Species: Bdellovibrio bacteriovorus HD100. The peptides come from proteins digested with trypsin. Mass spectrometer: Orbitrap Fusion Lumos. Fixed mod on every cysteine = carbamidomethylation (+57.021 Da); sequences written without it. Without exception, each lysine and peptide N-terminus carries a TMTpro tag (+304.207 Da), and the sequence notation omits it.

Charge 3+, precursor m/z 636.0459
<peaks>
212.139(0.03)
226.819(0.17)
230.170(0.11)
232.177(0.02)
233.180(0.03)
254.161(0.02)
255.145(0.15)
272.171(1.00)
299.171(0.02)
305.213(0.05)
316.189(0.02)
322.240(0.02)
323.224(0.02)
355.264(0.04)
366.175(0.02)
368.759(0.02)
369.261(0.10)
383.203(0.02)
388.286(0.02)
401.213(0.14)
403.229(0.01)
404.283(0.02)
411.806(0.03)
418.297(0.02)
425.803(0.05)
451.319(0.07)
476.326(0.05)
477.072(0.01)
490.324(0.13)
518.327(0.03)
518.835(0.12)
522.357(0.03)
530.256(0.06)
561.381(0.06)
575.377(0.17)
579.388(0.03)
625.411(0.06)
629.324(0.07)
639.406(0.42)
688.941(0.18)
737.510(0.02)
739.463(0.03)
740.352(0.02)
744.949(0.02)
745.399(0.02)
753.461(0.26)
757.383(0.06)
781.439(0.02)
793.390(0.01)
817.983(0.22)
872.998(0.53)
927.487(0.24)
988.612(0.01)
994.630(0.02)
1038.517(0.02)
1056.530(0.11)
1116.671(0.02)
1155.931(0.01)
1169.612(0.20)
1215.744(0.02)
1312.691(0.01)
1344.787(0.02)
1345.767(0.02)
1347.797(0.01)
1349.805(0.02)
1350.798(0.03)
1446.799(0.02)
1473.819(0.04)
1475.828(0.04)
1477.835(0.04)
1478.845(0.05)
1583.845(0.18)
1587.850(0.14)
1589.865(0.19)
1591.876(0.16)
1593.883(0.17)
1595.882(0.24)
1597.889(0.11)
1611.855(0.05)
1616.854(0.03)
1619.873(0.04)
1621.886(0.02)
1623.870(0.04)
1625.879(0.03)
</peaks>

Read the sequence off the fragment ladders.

A neutral mass of 1905.116 Da follows from the precursor at m/z 636.0459 with charge 3+.

y ladder, starting at 19.018 for water plus a proton, read from the C-terminus:
y2 272.171: +253.153 = a gap (could be P + R, in either order)
y3 401.213: +129.042 = E
y4 530.256: +129.043 = E
y5 629.324: +99.068 = V
y6 757.383: +128.059 = Q
y8 927.487: +170.104 = a gap (could be A + V, or G + L/I, in either order)
y9 1056.530: +129.043 = E
y10 1169.612: +113.082 = L/I
Final y -> MH+: 736.51 = K(+304.21) with the terminal +304.21

Sequence with mass gaps: KLE(170.104 Da)QVEE(253.153 Da). Read L as L or I.

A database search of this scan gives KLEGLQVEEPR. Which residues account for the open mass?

The gap of 170.104 is GL, calculated 170.106.
The gap of 253.153 is PR, calculated 253.154.
Its calculated mass is 1905.118 Da, and the precursor gives 1905.116.

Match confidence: 99%
Peak identities:
y2 +PR	272.17
y3 +E	401.21
y4 +E	530.26
y5 +V	629.32
y6 +Q	757.38
y8 +GL	927.49
y9 +E	1056.53
y10 +L	1169.61
b1 +K	737.51
b1^2	369.26
b2^2 +L	425.80
b3^2 +E	490.32
b4^2 +G	518.84
b5^2 +L	575.38
b6^2 +Q	639.41
b7^2 +V	688.94
b8^2 +E	753.46
b9^2 +E	817.98
y2-H2O	254.16
y2-NH3	255.15
y3-H2O	383.20
y6-NH3	740.35
y9-H2O	1038.52
b8-NH3^2	744.95
internal GLQ	299.17
intact tag	305.21